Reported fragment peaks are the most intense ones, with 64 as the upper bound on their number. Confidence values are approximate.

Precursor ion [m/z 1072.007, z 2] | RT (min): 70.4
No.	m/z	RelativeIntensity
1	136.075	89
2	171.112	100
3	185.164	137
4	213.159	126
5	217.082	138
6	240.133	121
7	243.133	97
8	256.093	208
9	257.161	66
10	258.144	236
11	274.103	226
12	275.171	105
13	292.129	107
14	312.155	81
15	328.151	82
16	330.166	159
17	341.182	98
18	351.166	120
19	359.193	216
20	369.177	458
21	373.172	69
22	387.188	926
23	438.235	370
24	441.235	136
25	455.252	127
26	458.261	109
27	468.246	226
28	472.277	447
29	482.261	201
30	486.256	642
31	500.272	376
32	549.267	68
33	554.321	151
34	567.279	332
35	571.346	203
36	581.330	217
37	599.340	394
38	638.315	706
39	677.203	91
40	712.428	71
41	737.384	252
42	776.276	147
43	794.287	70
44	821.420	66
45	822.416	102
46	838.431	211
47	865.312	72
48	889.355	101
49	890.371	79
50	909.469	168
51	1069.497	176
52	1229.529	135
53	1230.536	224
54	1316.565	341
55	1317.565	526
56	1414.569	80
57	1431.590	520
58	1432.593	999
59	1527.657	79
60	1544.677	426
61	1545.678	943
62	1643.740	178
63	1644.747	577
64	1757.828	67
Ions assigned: 275.171 y2, 438.235 y3, 567.279 y4, 638.315 y5, 737.384 y6, 838.431 y7, 909.469 y8, 1069.497 y9, 1229.529 y10, 1316.565 y11, 1431.590 y12, 1544.677 y13, 1643.740 y14, 171.112 b2, 258.144 b3, 387.188 b4, 500.272 b5, 599.340 b6, 712.428 b7, 257.161 y2-18, 549.267 y4-18, 1414.569 y12-17, 1527.657 y13-17, 240.133 b3-18, 369.177 b4-18, 482.261 b5-18, 581.330 b6-18, 359.193 a4, 472.277 a5, 571.346 a6, 185.164 internal IV-28, 213.159 internal IV, 217.082 internal SE, 243.133 internal EI, 256.093 internal GSE-18, 274.103 internal GSE, 292.129 internal YQ, 312.155 internal SEI-18, 330.166 internal SEI, 136.075 imm(Y), 1317.565 y11 iso1
Rank 1: IGSEIVIDSC(cam)C(cam)ATVAEYQK
Confidence: firm
Theoretical neutral mass: 2141.9973 Da
Protein match: Protein RETICULATA, chloroplastic (KIW84_034296, A0A9D4Y2F9)
Protein positions: 235-253

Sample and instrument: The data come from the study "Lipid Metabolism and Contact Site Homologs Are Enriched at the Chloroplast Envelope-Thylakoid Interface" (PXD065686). The biological material was derived from Lathyrus oleraceus. Sample details: material: chloroplast membrane fraction; extract: sucrose gradient membrane fraction, in-gel tryptic digest. Enzyme: trypsin. Run on Orbitrap Eclipse.